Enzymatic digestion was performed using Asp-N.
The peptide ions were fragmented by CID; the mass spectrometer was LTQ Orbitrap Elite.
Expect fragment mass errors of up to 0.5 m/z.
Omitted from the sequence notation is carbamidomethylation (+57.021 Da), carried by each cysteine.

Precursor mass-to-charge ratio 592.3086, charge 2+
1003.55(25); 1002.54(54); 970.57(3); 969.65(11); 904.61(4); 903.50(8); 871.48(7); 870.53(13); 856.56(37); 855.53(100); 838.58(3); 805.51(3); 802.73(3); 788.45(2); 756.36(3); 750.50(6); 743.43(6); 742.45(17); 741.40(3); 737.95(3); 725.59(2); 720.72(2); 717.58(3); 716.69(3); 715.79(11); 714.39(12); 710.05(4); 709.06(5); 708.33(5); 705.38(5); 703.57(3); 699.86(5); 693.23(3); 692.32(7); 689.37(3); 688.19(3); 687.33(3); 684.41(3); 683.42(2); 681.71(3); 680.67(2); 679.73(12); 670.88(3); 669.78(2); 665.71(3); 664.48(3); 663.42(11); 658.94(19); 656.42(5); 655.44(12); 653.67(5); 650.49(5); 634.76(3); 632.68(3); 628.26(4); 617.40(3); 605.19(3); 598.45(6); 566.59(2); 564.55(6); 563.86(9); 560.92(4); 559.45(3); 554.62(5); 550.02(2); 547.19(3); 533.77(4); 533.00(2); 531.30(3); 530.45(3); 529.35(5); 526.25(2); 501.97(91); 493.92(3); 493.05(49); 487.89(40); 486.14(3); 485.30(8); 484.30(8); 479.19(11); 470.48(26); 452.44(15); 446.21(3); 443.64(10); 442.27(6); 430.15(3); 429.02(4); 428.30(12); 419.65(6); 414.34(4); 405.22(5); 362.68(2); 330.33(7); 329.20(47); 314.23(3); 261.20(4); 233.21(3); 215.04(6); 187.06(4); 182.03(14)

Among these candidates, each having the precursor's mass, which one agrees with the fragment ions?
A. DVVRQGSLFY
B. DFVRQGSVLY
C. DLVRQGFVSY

The answer is A, DVVRQGSLFY.

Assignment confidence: 99%
Peak identities:
m/z 182.03: y1
m/z 314.23: b3
m/z 329.20: y2
m/z 428.30: b8²⁺
m/z 442.27: y3
m/z 452.44: b4-H2O
m/z 470.48: b4
m/z 501.97: b9²⁺
m/z 529.35: y4
m/z 598.45: b5
m/z 655.44: b6
m/z 656.42: b6 iso1
m/z 714.39: y6
m/z 742.45: b7
m/z 743.43: b7 iso1
m/z 838.58: b8-NH3
m/z 855.53: b8
m/z 856.56: b8 iso1
m/z 870.53: y7
m/z 871.48: y7 iso1
m/z 969.65: y8
m/z 970.57: y8 iso1
m/z 1002.54: b9
m/z 1003.55: b9 iso1